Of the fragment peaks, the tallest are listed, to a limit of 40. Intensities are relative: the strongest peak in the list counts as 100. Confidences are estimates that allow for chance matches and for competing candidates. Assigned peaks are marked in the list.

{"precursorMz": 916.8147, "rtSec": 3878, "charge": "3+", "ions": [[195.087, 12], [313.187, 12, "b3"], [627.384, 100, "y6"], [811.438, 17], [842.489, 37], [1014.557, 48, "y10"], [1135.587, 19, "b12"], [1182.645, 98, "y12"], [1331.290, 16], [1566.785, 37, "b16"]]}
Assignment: LAQGPGERPSAAQTTTPATASQPAQALK (about even, 60%)
Neutral mass: 2747.422 Da

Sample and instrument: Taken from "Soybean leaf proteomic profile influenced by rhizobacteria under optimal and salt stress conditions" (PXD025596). The sample is from Glycine max. The enzyme used for digestion was trypsin. MS instrument: Q Exactive HF.